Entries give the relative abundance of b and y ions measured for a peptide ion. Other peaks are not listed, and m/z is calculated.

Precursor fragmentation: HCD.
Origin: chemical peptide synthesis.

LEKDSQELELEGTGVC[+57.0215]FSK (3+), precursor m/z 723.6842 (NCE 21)
147.11 6 y1
234.14 14 y2
243.13 25 b2
351.18 1 b6^2
371.23 2 b3
381.21 8 y3
399.69 4 y7^2
415.70 7 b7^2
428.21 6 y8^2
472.24 17 b8^2
486.26 2 b4
492.73 6 y9^2
536.76 58 b9^2
541.24 22 y4
549.27 20 y10^2
593.30 40 b10^2
613.79 6 y11^2
640.31 15 y5
657.82 52 b11^2
670.33 4 y12^2
686.34 16 b12^2
697.33 46 y6
701.35 9 b6
736.86 15 b13^2
765.37 5 b14^2
798.38 21 y7
814.90 5 b15^2
830.39 20 b7
855.40 100 y8
894.92 4 b16^2
943.47 14 b8
963.96 5 y17^2
968.45 4 b17^2
984.45 40 y9
1011.97 2 b18^2
1072.52 34 b9
1097.53 16 y10
1185.60 10 b10
1226.57 6 y11
1314.64 4 b11

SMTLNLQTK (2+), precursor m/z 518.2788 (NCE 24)
147.11 4 y1
219.08 29 b2
248.16 7 y2
320.13 11 b3
376.22 5 y3
409.24 11 y7^2
433.21 1 b4
474.76 5 y8^2
489.30 7 y4
603.35 33 y5
660.34 1 b6
716.43 24 y6
817.48 100 y7

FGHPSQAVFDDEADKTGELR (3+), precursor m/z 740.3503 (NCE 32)
175.12 49 y1
288.20 98 y2
327.65 15 b6^2
342.16 26 b3
352.21 24 y6^2
363.17 48 b7^2
409.72 16 y7^2
412.71 11 b8^2
417.25 5 y3
445.24 24 y8^2
474.27 47 y4
486.24 6 b9^2
509.76 19 y9^2
526.24 10 b5
567.28 32 y10^2
575.31 92 y5
624.79 19 y11^2
654.30 47 b6
698.32 49 y12^2
703.41 65 y6
725.34 100 b7
747.86 16 y13^2
783.38 20 y14^2
818.44 63 y7
824.40 72 b8
847.41 9 y15^2
889.47 55 y8
890.92 13 y16^2
939.45 28 y17^2
971.47 19 b9
1018.52 30 y9
1086.50 16 b10
1133.54 34 y10
1201.53 21 b11
1248.57 46 y11
1330.57 7 b12
1395.64 79 y12
1401.61 6 b13
1494.71 21 y13
1516.63 12 b14
1565.74 12 y14

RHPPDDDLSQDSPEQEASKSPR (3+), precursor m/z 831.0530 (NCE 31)
272.17 30 y2
294.17 91 b2
359.20 33 y3
417.18 22 b7^2
473.72 18 b8^2
517.24 30 b9^2
564.79 78 y10^2
574.33 22 y5
603.30 21 b5
608.30 76 y11^2
638.78 71 b11^2
645.37 35 y6
682.30 37 b12^2
718.33 22 b6
730.82 25 b13^2
774.41 25 y7
795.34 25 b14^2
833.35 32 b7
902.47 34 y8
946.44 37 b8
1031.51 19 y9
1099.50 26 y20^2
1128.56 100 y10
1161.53 24 b10
1215.60 41 y11
1276.56 29 b11
1330.62 26 y12
1363.59 24 b12

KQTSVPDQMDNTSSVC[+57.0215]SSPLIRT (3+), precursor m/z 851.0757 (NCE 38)
120.07 3 y1
257.16 15 b2
276.17 28 y2
300.20 8 y5^2
358.21 7 b3
389.25 17 y3
445.24 6 b4
502.33 8 y4
544.31 59 b5
599.39 61 y5
686.42 31 y6
756.39 10 b7
773.45 69 y7
884.45 11 b8
933.48 100 y8
1032.55 21 y9
1119.58 33 y10
1130.51 4 b10
1206.61 27 y11
1307.66 4 y12

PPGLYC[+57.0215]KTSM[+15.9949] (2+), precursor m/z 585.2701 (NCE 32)
166.05 85 y1
195.11 8 b2
253.09 36 y2
354.13 6 y3
365.22 16 b4
459.23 13 b8^2
482.23 12 y4
502.75 11 b9^2
528.28 10 b5
536.74 100 y9^2
642.26 25 y5
688.31 12 b6
805.32 34 y6
816.41 31 b7
917.45 6 b8
918.41 10 y7
975.43 31 y8
1004.49 9 b9
1072.48 27 y9

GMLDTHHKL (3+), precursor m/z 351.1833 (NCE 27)
132.10 71 y1
189.07 21 b2
260.20 31 y2
318.18 45 y5^2
375.70 71 y6^2
397.26 59 y3
432.24 100 y7^2
534.31 43 y4
635.36 35 y5
750.39 95 y6

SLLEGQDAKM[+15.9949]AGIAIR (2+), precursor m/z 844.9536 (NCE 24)
175.12 33 y1
201.12 23 b2
288.20 11 y2
314.21 20 b3
359.24 24 y3
443.25 17 b4
500.27 5 b5
529.35 19 y5
595.32 6 y11^2
600.38 17 y6
623.83 90 y12^2
628.33 6 b6
688.35 57 y13^2
701.36 5 b14^2
743.36 29 b7
744.90 100 y14^2
747.42 31 y7
757.90 3 b15^2
801.44 5 y15^2
814.39 13 b8
875.51 23 y8
942.49 6 b9
946.55 45 y9
1061.58 33 y10
1160.56 5 b11
1189.64 12 y11
1246.66 32 y12
1330.67 13 b13
1375.70 16 y13
1514.79 5 b15